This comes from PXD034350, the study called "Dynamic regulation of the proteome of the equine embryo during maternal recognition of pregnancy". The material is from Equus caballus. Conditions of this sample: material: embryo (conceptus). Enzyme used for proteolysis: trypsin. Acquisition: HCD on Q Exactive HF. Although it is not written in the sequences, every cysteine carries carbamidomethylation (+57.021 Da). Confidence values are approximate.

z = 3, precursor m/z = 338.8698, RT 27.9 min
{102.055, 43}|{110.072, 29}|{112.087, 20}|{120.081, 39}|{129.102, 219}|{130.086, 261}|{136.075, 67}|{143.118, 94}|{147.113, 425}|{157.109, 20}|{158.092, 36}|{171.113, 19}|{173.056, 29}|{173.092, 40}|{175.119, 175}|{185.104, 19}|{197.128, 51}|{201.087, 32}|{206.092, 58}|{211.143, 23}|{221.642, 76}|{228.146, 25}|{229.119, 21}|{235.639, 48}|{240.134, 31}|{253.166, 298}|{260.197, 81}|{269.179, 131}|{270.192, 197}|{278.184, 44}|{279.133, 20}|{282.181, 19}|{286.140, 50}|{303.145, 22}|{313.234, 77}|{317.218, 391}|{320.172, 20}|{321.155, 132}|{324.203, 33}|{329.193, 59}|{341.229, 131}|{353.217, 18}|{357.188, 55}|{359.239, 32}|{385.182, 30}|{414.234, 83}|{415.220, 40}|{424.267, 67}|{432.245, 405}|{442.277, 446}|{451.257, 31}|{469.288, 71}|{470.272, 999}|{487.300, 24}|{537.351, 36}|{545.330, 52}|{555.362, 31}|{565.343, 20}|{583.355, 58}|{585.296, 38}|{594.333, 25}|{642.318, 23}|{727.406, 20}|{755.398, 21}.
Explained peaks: y1 +K (147.113), y2 +L (260.197), y3 +G (317.218), y4 +D (432.245), y5 +I (545.330), y8^2+ +RAE (451.257), b2 +LR (270.192), b3 +A (341.229), b4 +E (470.272), b4^2+ (235.639), b5 +I (583.355), b7 +DG (755.398), y1-H2O (129.102), y1-NH3 (130.086), y4-H2O (414.234), y4-NH3 (415.220), b2-NH3 (253.166), b3-NH3 (324.203), b5-H2O (565.343), a3 (313.234), a4 (442.277), a5 (555.362), a7 (727.406), internal GL-CO (143.118), internal GL (171.113), internal DG (173.056), internal AE-CO (173.092), internal AE (201.087), internal RA (228.146), internal ID (229.119), internal IDG (286.140), internal RAE (357.188), imm. E (102.055), imm. R-NH3 (112.087)
Interpretation: LRAEIDGLK (99%)
Modifications: none
Formula: C44H79N13O14
Calculated monoisotopic mass: 1013.5869 Da
Error: +0.6 ppm
Explained intensity: 77%
Source protein: Keratin, type II cytoskeletal 8 (KRT8, A0A5F5PVN6)
Location: 323-331
Neutral mass: 1013.588 Da
Order not fixed by the main ion series: none